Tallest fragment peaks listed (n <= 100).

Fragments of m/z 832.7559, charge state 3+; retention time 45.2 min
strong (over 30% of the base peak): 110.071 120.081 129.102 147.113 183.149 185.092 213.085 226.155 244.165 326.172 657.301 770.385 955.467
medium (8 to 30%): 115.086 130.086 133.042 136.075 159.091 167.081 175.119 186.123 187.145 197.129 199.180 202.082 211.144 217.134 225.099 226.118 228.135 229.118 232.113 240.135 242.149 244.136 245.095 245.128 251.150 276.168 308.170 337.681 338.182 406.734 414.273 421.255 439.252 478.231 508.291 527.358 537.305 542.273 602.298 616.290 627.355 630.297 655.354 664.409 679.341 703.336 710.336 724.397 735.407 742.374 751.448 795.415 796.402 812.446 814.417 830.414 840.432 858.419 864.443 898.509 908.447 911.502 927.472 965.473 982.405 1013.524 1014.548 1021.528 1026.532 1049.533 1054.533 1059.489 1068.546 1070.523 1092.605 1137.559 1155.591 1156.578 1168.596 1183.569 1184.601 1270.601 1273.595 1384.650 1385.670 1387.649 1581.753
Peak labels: {"y1+": 147.11, "y2+": 244.17, "y4+": 414.27, "y5+": 527.36, "y6+": 664.41, "y7+": 751.45, "y8+": 898.51, "y9+": 1013.52, "b2+": 213.09, "b3+": 326.17, "b4+": 439.25, "b6+": 724.40, "b8+": 955.47, "b8++": 478.23, "b9+": 1054.53, "b10+": 1183.57, "b11+": 1270.60, "b12+": 1384.65, "b13++": 742.37, "b19++": 1070.52, "y1-H2O+": 129.10, "y1-NH3+": 130.09, "y2-H2O+": 226.16, "a2+": 185.09, "a8+": 927.47, "a9+": 1026.53, "int HLG": 308.17, "int SHL": 338.18, "int HLGL": 421.26, "Imm-H": 110.07, "Imm-F": 120.08, "Imm-C(cam)": 133.04}
Possible sequences:
  DPILERAC(cam)VESNVDFSHLGLPK (prob. 99%)
PTMs: carbamidomethylation on C8
Calculated mass: 2495.2479 Da
Cleavages seen: 18 of 21
Neutral mass: 2495.246 Da
Order not fixed by the main ion series: D1-P2, E5-R6, A7-C8

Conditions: Recorded for this sample: run type: standard. MS/MS fragmentation: HCD. Material: synthetic peptides.